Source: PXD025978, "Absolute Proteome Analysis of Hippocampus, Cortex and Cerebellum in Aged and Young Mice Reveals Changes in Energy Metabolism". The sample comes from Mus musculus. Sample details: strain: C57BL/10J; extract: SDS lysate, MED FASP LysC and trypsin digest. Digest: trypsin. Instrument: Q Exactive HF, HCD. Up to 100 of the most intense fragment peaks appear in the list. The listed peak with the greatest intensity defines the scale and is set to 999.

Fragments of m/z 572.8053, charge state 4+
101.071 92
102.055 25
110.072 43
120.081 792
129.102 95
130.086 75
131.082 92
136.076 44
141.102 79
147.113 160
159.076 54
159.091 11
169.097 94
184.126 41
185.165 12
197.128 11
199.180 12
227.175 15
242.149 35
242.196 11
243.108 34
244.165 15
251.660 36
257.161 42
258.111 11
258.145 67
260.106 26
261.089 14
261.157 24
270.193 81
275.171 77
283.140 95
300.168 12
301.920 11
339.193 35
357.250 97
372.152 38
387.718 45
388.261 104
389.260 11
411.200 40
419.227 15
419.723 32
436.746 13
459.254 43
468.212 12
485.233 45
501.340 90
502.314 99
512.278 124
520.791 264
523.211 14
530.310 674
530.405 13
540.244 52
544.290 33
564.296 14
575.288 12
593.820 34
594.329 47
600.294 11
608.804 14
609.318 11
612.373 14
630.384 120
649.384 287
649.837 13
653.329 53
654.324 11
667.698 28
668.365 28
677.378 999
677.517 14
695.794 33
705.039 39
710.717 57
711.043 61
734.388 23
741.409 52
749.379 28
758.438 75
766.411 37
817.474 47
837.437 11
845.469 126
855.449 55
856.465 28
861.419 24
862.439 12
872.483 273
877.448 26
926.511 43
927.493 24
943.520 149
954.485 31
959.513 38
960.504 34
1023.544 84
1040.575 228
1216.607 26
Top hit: SAEFRAAQLQGLSHFLRDNK [probable, 90%]
Modified residues: none; Formula: C100H158N32O30; Precursor error: +4.3 ppm; Explained intensity: 22%
Matched peaks: {"147.113": "y1 +K", "261.157": "y2 +N", "131.082": "y2^2", "593.820": "y10^2", "667.698": "y17^3", "710.717": "y18^3 +E", "734.388": "y19^3 +A", "159.076": "b2 +SA", "861.419": "b8", "129.102": "y1-H2O", "130.086": "y1-NH3", "387.718": "y6-H2O^2", "101.071": "Imm-Q", "102.055": "Imm-E", "110.072": "Imm-H", "120.081": "Imm-F"}
Probable co-eluting peptide: RIPYFPANQEILQK, 3+, precursor 572.99. Ions: b2 270.193, y2 275.171, y4 501.340, b4 530.310, y5 630.384, b5 677.378, y6 758.438, b7 845.469, y7 872.483, y8 943.520, b8 959.513, y9 1040.575, b10 1216.607